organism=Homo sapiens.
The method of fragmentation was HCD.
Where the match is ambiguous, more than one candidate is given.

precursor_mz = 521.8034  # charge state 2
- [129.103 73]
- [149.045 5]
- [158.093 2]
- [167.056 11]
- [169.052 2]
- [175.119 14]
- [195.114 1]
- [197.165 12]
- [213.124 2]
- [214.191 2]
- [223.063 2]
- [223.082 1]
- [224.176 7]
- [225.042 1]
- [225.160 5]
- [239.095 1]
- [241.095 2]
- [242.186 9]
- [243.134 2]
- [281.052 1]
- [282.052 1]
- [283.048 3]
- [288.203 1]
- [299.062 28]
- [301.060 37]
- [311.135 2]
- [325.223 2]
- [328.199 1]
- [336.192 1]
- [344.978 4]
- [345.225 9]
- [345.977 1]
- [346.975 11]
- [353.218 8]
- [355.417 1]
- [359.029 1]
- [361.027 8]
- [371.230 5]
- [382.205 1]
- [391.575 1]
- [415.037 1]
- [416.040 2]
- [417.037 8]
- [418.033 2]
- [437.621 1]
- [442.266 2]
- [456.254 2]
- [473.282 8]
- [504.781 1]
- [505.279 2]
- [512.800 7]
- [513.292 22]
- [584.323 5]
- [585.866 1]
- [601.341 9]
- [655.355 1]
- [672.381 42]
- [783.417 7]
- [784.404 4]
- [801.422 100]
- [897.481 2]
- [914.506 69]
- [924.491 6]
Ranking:
#1 KLEAQQGLR	very high, 99%
Precursor mass error: -0.8 ppm | Backbone bonds with an ion: 8 of 8 | Source protein: Plasmalemma vesicle-associated protein (PLVAP, Q9BX97) | Protein positions: 308-316 | Organism: Homo sapiens | Precursor neutral mass: 1041.592 Da | Residues the ladder does not order: none
Peak annotations:
158.093 y1-NH3
175.119 y1
213.124 b4-NH3²⁺
214.191 a2
224.176 b2-H2O
225.160 b2-NH3
242.186 b2
243.134 LE internal
288.203 y2
328.199 y3-NH3
345.225 y3
353.218 b3-H2O
371.230 b3
442.266 b4
456.254 y4-NH3
473.282 y4
512.800 p-H2O²⁺
513.292 p-NH3²⁺
601.341 y5
655.355 y6-NH3
672.381 y6
783.417 y7-H2O
801.422 y7
897.481 y8-NH3
914.506 y8